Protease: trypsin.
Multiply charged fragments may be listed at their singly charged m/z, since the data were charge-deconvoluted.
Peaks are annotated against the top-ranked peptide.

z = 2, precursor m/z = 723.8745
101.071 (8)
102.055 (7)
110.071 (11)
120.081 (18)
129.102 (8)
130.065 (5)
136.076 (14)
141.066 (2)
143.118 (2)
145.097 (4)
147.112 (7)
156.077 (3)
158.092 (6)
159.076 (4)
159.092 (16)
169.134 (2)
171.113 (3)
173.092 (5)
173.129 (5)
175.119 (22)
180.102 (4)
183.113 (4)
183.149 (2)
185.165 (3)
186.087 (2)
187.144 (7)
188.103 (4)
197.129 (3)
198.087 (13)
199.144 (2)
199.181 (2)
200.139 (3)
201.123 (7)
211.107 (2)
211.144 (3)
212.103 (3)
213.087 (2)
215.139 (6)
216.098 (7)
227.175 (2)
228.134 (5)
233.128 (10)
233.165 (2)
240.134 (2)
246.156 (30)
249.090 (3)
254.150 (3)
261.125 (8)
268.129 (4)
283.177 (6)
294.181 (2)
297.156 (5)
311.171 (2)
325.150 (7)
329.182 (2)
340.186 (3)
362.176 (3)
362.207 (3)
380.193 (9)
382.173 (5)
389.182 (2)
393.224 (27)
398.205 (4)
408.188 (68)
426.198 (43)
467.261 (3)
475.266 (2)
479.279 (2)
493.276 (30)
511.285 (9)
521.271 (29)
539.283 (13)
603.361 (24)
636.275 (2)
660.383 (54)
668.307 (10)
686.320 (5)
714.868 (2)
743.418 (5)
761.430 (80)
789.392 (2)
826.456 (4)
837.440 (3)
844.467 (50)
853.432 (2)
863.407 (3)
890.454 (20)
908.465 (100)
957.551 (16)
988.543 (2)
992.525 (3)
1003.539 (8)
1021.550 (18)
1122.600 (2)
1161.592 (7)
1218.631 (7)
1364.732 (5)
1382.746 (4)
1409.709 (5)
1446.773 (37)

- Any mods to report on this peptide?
  Reportable modification: yes; cyclisation to pyroglutamate on the N-terminus and oxidation on M7.

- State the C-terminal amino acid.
  That is arginine (R).

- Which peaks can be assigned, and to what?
  101.071 -> Imm-Q, 120.081 -> Imm-F, 141.066 -> GT-H2O internal, 158.092 -> y(1)-NH3, 159.076 -> GT internal, 175.119 -> y(1), 183.113 -> a(2), 183.149 -> PL-CO internal, 187.144 -> TI-CO internal, 197.129 -> TI-H2O internal, 198.087 -> GGT-H2O internal, 211.107 -> b(2), 211.144 -> PL internal, 215.139 -> TI internal, 216.098 -> GGT internal, 240.134 -> a(3), 246.156 -> y(2), 249.090 -> M[+15.9949]T internal, 261.125 -> IM[+15.9949] internal, 268.129 -> b(3), 297.156 -> a(4), 325.150 -> b(4), 329.182 -> GGTI internal, 362.176 -> TIM[+15.9949] internal, 393.224 -> y(3), 398.205 -> a(5), 408.188 -> b(5)-H2O, 426.198 -> b(5), 511.285 -> a(6), 521.271 -> b(6)-H2O, 539.283 -> b(6), 603.361 -> y(5), 660.383 -> y(6), 668.307 -> b(7)-H2O, 686.320 -> b(7), 714.868 -> precursor-H2O²⁺, 743.418 -> y(7)-H2O, 761.430 -> y(7), 844.467 -> y(8)-CH4SO, 890.454 -> y(8)-H2O, 908.465 -> y(8), 957.551 -> y(9)-CH4SO, 1003.539 -> y(9)-H2O, 1021.550 -> y(9), 1122.600 -> y(10), 1218.631 -> y(12)-H2O

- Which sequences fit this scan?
  [-17.0265]-QVGGTIM[+15.9949]TGPLFAR (0.99)